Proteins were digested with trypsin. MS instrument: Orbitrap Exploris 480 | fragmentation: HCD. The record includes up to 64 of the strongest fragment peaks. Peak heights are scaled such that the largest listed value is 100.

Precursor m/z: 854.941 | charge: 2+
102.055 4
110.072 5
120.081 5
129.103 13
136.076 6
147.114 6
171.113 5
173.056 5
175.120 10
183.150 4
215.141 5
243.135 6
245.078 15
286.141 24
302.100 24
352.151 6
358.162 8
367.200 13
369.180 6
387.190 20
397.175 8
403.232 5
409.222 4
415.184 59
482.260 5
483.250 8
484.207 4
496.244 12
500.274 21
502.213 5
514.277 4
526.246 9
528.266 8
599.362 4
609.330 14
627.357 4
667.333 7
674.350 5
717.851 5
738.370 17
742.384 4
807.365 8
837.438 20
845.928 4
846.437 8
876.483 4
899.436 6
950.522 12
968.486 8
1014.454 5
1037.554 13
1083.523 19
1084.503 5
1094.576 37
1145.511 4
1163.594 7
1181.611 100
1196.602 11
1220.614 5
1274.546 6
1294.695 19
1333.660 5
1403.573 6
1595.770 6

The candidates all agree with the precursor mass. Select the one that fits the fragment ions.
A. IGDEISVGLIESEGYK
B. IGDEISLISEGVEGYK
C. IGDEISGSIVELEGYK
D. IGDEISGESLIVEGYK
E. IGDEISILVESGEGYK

C - IGDEISGSIVELEGYK. b and y ions matched: 11 for A, 11 for B, 15 for C, 12 for D and 11 for E.

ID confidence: 99%
Assignments: 1181.611 -> y(11)+; 415.184 -> b(4)+; 1094.576 -> y(10)+; 302.100 -> int. GDE; 286.141 -> b(3)+; 500.274 -> a(5)+; 837.438 -> y(7)+; 387.190 -> a(4)+; 1294.695 -> y(12)+; 738.370 -> y(6)+; 245.078 -> int. DE; 609.330 -> y(5)+; 367.200 -> y(3)+; 1037.554 -> y(9)+; 129.103 -> y(1)-H2O+; 496.244 -> y(4)+; 950.522 -> y(8)+; 397.175 -> b(4)-H2O+; 528.266 -> b(5)+; 358.162 -> int. DEI; 1163.594 -> y(11)-H2O+; 243.135 -> int. EI; 136.076 -> imm. Y; 147.114 -> y(1)+; 215.141 -> int. EI-CO; 173.056 -> int. GD; 171.113 -> b(2)+; 845.928 -> precursor-H2O++; 102.055 -> imm. E